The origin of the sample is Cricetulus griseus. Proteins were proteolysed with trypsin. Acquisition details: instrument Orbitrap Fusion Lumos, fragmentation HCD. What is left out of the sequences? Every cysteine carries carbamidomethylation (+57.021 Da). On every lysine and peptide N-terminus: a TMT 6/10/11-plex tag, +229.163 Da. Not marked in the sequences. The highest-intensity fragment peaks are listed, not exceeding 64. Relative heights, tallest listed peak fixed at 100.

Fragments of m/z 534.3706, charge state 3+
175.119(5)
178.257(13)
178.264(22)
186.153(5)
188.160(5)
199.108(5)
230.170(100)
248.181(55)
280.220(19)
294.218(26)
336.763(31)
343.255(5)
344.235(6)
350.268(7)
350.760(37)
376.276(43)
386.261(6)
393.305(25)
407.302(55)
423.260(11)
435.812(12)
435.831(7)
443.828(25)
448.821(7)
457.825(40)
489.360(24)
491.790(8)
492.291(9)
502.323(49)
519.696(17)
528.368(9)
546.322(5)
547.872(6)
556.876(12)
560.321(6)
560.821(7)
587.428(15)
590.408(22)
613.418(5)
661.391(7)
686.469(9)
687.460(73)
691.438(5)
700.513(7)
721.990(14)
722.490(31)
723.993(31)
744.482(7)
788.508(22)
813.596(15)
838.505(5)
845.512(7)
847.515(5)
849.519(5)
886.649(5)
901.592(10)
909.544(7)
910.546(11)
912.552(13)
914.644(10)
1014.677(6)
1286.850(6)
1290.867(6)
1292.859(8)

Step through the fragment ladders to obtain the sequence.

The precursor at m/z 534.3706 with charge 3+ has a neutral mass of 1600.090 Da.

y-ion ladder, read starting at the C-terminus, from H2O plus a proton (19.018):
y1 376.276: +357.258 = K(+229.16)
y2 489.360: +113.084 = L/I
y3 590.408: +101.048 = T
y4 687.460: +97.052 = P
y5 788.508: +101.048 = T
y6 901.592: +113.084 = L/I
y7 1014.677: +113.085 = L/I
Remaining mass between the last y ion and MH+: 586.42 = K(+229.16) with the terminal +229.16

b ladder, starting at 1.007 for a proton, read from the N-terminus:
b1 587.428: +586.421 = K(+229.16) with the terminal +229.16
b2 700.513: +113.085 = L/I
b3 813.596: +113.083 = L/I
b4 914.644: +101.048 = T

The matched peptide reads KILTPTLK and has a calculated mass of 1600.090 Da. The masses do not tell L from I, so that choice is not read from the ladders.

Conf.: near certain
Annotated peaks:
tag ion	230.170
y4+	687.460
b3++	407.302
y1+	376.276
b4++	457.825
b2++	350.760
b1++	294.218
y2+	489.360
y5+	788.508
y3+	590.408
b1+	587.428
b3+	813.596
b6++	556.876
b4+	914.644
y6+	901.592
precursor-H2O+++	528.368
b2+	700.513
b4-H2O++	448.821
y7+	1014.677
b6-H2O++	547.872
y4++	344.235
a4+	886.649
internal-TP	199.108
b7++	613.418